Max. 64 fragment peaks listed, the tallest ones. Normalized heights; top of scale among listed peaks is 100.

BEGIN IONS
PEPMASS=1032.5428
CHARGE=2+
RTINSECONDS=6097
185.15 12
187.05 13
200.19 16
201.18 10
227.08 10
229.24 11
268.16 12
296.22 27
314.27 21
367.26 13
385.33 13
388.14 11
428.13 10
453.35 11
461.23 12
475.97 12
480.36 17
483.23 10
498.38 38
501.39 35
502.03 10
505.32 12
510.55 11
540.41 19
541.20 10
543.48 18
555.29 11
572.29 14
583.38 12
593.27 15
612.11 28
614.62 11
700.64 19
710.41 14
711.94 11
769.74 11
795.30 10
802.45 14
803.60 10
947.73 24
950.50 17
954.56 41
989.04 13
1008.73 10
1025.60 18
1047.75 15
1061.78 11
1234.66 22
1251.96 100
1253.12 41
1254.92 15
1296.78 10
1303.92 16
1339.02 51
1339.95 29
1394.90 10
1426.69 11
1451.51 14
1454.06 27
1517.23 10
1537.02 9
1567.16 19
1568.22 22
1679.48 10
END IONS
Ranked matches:
  EALALLDSPEAPWVAPGTAR | secure
Modified residues: none
Chemical formula: C93H146N24O29
Precursor error: +1.1 ppm
Matched intensity: 46%
Bond coverage: 9 of 19
From protein: Probable replication restart protein PriA (priA, P0DXX8)
Protein positions: 90-109
Organism: Deinococcus radiodurans
Stretches of unproven order: E1-L3, L6-D7, P9-E10, P12-V14, P16-R20
Peak identities: 501.39 [y5]; 572.29 [y6]; 954.56 [y9]; 1025.60 [y10]; 1251.96 [y12]; 1339.02 [y13]; 314.27 [b3]; 385.33 [b4]; 498.38 [b5]; 229.24 [y2-NH3]; 1234.66 [y12-NH3]; 296.22 [b3-H2O]; 367.26 [b4-H2O]; 480.36 [b5-H2O]; 593.27 [b6-H2O]; 583.38 [a6]; 1253.12 [y12 isotope]; 1339.95 [y13 isotope]

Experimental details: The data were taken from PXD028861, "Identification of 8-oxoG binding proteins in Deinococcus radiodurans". The analysed material came from Deinococcus radiodurans R1 = ATCC 13939 = DSM 20539. Experimental condition: strain: R1 (ATCC 13939); material: whole-cell lysate; genotype: wild type; treatment: 8-oxoG-modified RNA bait; medium: TGY; time: harvested at OD600 0.8; extract: RNA affinity pull-down eluate. Cleavage enzyme: trypsin. Fragmented using HCD. MS2 resolution: low (0.5 m/z tolerance).